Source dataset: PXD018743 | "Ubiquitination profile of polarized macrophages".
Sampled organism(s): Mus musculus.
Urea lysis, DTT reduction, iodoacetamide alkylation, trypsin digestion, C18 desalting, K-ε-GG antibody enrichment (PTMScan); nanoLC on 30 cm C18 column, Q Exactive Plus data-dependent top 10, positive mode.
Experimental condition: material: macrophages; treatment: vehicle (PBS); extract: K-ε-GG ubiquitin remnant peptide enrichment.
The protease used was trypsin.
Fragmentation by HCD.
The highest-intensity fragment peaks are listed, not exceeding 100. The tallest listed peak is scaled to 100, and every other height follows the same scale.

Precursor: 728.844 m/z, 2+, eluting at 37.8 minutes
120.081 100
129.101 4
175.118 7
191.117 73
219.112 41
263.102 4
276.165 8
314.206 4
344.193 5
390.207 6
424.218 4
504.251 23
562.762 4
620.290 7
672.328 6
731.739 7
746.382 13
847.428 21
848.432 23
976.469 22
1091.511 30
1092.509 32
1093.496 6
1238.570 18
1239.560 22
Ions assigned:
175.118: y1
276.165: y2
390.207: y3
504.251: y4
746.382: y5
847.428: y6
424.218: y6^2+
976.469: y7
1091.511: y8
1238.570: y9
219.112: b2
191.117: a2
263.102: int. FD
344.193: int. TK(+114.04)
120.081: immonium F
1092.509: y8 13C
Assignment: AFFDETK(+114.04)NNTR
Confidence: firm, 99%
Matched intensity: 83% | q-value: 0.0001